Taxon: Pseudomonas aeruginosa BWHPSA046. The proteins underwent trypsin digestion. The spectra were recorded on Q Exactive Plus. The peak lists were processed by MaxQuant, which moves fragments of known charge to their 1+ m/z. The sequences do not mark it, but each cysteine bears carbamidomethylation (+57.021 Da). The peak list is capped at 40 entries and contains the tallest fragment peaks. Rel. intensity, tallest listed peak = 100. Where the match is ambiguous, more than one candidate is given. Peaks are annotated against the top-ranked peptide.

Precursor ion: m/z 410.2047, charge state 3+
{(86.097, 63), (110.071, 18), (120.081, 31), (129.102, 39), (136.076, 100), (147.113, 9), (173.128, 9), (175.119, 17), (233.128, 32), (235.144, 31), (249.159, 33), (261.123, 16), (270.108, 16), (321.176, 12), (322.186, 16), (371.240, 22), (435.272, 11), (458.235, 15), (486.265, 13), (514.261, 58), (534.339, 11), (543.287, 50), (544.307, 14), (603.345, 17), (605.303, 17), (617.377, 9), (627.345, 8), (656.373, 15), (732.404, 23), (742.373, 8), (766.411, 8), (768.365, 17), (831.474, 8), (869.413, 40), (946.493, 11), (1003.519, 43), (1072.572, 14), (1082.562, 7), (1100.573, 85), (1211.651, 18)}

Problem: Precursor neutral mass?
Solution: Take the m/z, subtract 1.00728, multiply what remains by 3, and you get 1227.592 Da.

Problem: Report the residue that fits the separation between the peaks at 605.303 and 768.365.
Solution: Here the gap is 163.062, a match for tyrosine (Y) with its residue mass of 163.063.

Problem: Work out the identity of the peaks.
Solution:
136.076 imm. Y
869.413 y7
129.102 y1-H2O
233.128 a2
120.081 imm. F
110.071 imm. H
768.365 y6
605.303 y5
261.123 b2
458.235 y4
321.176 y3
147.113 y1

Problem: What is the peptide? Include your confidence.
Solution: PYVTYFHSSK (0.99)